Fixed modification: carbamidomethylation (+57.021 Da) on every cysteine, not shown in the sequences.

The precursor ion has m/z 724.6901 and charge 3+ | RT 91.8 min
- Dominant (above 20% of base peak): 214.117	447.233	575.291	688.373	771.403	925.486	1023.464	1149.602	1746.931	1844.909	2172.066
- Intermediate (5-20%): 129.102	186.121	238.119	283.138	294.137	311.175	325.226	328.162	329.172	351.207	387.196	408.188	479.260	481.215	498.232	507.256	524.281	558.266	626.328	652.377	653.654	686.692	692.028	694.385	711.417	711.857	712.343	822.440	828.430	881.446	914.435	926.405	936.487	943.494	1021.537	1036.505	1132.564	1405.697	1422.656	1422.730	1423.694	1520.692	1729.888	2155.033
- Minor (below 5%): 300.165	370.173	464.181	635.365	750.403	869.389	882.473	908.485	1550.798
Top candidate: GGVNPVKPGTNQPGT[+79.9663]LQGGGTR - 99%
Mods: phosphorylation on T15 | Formula: C87H147N30O33P | Precursor error: +0.0 ppm | Share of listed intensity explained: 79% | Backbone bonds with an ion: 11 of 21 | Observed mass: 2171.048 Da
Peak assignments: 925.486 -> y10-H3PO4; 1023.464 -> y10; 2172.066 -> p; 575.291 -> y6; 1149.602 -> b12; 447.233 -> y5; 1844.909 -> y18; 688.373 -> y7; 771.403 -> y8-H3PO4; 1746.931 -> y18-H3PO4; 214.117 -> b3; 828.430 -> y9-H3PO4; 1021.537 -> b11; 498.232 -> int. PGTNQ; 328.162 -> b4; 507.256 -> b6-NH3; 1422.730 -> y15-H3PO4; 1520.692 -> y15; 1132.564 -> b12-NH3; 283.138 -> int. QPG; 524.281 -> b6; 926.405 -> y9; 692.028 -> p-H3PO4+++; 652.377 -> b7; 711.857 -> y15-H3PO4++; 914.435 -> y18-NH3++; 408.188 -> b5-NH3; 558.266 -> y6-NH3; 186.121 -> a3; 653.654 -> y19+++; 325.226 -> int. PVK; 750.403 -> b16-H3PO4++; 370.173 -> int. PGTN; 1550.798 -> y16-H3PO4; 300.165 -> a4; 869.389 -> y8

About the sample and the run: Experimental condition: organism: Physcomitrella patens. enzyme=trypsin. Source instrument: TripleTOF 5600.